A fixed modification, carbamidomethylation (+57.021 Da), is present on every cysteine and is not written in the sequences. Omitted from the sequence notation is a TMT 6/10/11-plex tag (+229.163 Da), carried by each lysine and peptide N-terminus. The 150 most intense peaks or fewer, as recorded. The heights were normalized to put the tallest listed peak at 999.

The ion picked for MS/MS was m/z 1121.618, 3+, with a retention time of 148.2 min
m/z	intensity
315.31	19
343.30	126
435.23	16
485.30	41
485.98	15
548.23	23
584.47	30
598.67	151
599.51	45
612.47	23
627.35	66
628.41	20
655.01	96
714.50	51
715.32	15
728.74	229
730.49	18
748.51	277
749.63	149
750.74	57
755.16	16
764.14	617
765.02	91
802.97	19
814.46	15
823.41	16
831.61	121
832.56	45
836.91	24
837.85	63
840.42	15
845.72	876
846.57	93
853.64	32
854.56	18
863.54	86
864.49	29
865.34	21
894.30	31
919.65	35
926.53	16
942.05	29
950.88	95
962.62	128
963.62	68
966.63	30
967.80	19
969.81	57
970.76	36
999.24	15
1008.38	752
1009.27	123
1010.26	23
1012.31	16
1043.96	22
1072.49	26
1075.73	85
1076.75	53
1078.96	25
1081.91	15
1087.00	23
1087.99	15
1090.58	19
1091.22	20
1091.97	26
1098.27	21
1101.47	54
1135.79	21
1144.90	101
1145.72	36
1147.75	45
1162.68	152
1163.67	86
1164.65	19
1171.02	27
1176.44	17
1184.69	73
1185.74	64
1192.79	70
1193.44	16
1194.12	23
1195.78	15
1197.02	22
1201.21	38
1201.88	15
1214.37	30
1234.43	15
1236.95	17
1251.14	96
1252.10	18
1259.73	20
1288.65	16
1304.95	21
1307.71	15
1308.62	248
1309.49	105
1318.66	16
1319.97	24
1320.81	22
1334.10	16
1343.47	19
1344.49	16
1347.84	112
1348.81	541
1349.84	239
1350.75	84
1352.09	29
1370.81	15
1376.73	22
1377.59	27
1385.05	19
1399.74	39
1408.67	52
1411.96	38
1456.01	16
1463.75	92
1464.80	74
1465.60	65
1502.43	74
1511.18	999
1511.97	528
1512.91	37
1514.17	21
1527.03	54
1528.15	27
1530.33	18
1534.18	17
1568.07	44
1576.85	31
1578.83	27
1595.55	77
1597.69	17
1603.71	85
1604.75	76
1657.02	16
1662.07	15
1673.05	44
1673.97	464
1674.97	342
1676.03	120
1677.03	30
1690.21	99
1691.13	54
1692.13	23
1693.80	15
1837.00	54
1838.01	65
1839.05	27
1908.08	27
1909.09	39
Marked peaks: 748.51 (y(6)), 863.54 (y(7)), 962.62 (y(8)), 1075.73 (y(9)), 1162.68 (y(10)), 1348.81 (y(11)), 1463.75 (y(12)), 1576.85 (y(13)), 1673.97 (y(14)), 1837.00 (y(15)), 1908.08 (y(16)), 1411.96 (y(22) 2+), 1511.18 (y(24) 2+), 343.30 (b(1)), 612.47 (b(4)), 969.81 (b(5)), 598.67 (b(7) 2+), 655.01 (b(8) 2+), 728.74 (b(9) 2+), 1527.03 (b(10)), 764.14 (b(10) 2+), 1690.21 (b(11)), 845.72 (b(11) 2+), 894.30 (b(12) 2+), 950.88 (b(13) 2+), 1008.38 (b(14) 2+), 1101.47 (b(15) 2+), 1144.90 (b(16) 2+), 1201.21 (b(17) 2+), 1251.14 (b(18) 2+), 1308.62 (b(19) 2+), 1673.05 (b(11)-NH3), 584.47 (a(4)), 749.63 (y(6) 13C), 864.49 (y(7) 13C), 963.62 (y(8) 13C), 970.76 (b(5) 13C), 1076.75 (y(9) 13C), 1163.67 (y(10) 13C), 1349.84 (y(11) 13C), 1464.80 (y(12) 13C), 1528.15 (b(10) 13C), 1674.97 (y(14) 13C), 1691.13 (b(11) 13C), 1838.01 (y(15) 13C)
Assignment: IPTAKPELFAYPLDWSIVDSILMER, very high
Formula: C152[13C]8H250N32[15N]2O42S
Theoretical neutral mass: 3361.8402 Da
Bond coverage: 17 of 24
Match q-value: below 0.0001
Measured neutral mass: 3361.832 Da

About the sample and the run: Sampled organism(s): Homo sapiens. Digestion protease: trypsin. Instrument used: Orbitrap Fusion. Fragmentation used: CID. Expect fragment mass errors of up to 0.5 m/z.